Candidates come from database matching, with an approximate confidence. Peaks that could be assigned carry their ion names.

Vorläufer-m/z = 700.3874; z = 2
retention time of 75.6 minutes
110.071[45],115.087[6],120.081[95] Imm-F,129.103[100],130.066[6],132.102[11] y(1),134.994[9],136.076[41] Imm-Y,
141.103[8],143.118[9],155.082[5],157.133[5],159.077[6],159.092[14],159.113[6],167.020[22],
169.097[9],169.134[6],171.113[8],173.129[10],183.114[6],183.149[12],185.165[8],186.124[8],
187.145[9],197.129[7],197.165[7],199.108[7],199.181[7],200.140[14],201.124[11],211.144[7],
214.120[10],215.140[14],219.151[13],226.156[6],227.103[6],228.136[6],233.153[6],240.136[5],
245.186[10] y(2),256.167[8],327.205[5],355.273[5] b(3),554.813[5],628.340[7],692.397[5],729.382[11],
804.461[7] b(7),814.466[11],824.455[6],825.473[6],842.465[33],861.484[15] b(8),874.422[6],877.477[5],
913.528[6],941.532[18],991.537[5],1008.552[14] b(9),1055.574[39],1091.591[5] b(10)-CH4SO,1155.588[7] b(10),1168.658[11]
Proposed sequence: KIISYAQGFM[Oxidation]LL [almost certain]
PTMs: oxidation on M10; Theoretical neutral mass: 1398.7581 Da; Precursor error: +1.5 ppm; Share of listed intensity explained: 25%; Cleavages seen: 6 of 11; Protein match: 6-phosphogluconate dehydrogenase, decarboxylating (PGD, P52209); Protein positions: 331-342; Order taken from the database: K1-I3, S4-Q7

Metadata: The study covers Escherichia coli and Homo sapiens. Sample conditions: strain: A549; material: cells. The samples were not digested with a protease. Precursors were fragmented using HCD; instrument: Orbitrap Exploris 480.